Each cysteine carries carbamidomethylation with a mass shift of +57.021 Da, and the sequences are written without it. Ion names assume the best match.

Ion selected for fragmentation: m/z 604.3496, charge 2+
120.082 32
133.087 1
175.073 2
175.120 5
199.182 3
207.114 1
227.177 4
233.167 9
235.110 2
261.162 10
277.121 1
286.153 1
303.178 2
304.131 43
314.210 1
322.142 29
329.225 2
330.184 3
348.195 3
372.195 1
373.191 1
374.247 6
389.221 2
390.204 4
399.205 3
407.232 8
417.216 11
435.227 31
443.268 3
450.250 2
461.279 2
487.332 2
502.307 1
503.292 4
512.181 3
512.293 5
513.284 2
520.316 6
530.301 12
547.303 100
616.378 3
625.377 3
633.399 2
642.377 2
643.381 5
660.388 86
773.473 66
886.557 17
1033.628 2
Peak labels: 547.303 is y4, 660.388 is y5, 773.473 is y6, 304.131 is b3-H2O, 120.082 is imm(F), 435.227 is b4, 322.142 is b3, 886.557 is y7, 530.301 is b5-H2O, 417.216 is b4-H2O, 261.162 is int FL, 233.167 is int FL-CO, 407.232 is a4, 374.247 is int FLI, 643.381 is b6-H2O, 175.120 is y1, 227.177 is int LI, 330.184 is int SFL-H2O, 348.195 is int SFL, 199.182 is int LI-CO, 1033.628 is y8, 303.178 is y2, 235.110 is int SF, 175.073 is b2, 450.250 is y3, 461.279 is int SFLI, 487.332 is int FLIL, 373.191 is int PFQ, 207.114 is int SF-CO, 286.153 is y2-NH3
Putative peptide: SSFLILPFQR
Assignment confidence: 99%
PTMs: none
Precursor mass error: +7.1 ppm
Share of listed intensity explained: 91%
From protein: Ephexin-1 (NGEF, Q8N5V2)
Protein's organism: Homo sapiens
Precursor neutral mass: 1206.685 Da
Order taken from the database: none

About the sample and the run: Organism: Homo sapiens. Spectra were acquired by HCD fragmentation.